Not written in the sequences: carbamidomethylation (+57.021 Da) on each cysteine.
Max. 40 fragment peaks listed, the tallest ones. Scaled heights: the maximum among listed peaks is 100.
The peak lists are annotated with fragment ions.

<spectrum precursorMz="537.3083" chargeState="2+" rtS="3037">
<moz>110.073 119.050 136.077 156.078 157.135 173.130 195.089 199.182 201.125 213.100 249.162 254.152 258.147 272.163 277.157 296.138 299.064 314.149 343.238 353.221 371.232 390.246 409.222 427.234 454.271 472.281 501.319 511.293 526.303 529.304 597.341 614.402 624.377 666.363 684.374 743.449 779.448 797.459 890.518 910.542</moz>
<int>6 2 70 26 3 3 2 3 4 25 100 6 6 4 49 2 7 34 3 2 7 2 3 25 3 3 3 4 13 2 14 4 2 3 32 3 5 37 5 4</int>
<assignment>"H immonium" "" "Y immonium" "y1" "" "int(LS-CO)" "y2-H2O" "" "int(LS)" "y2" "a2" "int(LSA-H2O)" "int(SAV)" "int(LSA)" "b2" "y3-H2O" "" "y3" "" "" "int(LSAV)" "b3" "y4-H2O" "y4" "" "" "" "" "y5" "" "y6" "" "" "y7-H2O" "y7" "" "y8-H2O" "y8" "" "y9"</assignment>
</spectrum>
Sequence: YLLSAVLTGH
Match confidence: confident, 99%
Bond coverage: 9 of 9 | From protein: EMILIN-1 (EMILIN1, Q9Y6C2) | Residues: 915-924 | Species: Homo sapiens

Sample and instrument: The sample comes from Homo sapiens. The fragments were produced by HCD.